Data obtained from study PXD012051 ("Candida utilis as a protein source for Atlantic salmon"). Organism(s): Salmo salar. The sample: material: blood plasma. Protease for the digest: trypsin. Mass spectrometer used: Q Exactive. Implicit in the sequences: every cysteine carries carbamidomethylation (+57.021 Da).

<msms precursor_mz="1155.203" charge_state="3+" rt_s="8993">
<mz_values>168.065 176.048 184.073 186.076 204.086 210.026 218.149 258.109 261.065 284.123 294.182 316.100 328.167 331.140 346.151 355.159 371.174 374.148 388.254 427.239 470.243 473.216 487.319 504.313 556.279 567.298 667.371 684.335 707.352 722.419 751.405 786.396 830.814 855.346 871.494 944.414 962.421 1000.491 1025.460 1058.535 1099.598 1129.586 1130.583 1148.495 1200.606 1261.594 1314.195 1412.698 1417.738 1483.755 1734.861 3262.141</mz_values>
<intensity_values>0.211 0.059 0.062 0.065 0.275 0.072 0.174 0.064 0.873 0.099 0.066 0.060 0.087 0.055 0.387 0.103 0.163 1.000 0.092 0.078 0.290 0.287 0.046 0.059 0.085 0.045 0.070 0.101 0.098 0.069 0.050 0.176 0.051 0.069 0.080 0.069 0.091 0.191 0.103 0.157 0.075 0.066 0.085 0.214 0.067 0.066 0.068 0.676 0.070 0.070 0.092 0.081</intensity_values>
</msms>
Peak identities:
- b3, 374.148
- b2, 261.065
- y14, 1412.698
- a3, 346.151
- b4, 473.216
- y2, 218.149
- internal APGE, 355.159
- internal PVMVEQ, 684.335
- internal PGE, 284.123
- y4, 388.254
- internal PVM, 328.167
- internal PVMVE, 556.279
- y11 iso1, 1130.583
- internal VPVM, 427.239
- y11, 1129.586
- internal EQ, 258.109
- a1, 176.048
- y5, 487.319
Assignment: [+43.0058]-CGLVPVMVEQYDADLCSAPGEASSYYAVAVAK (40%); else something else (60%)
Neutral mass: 3462.587 Da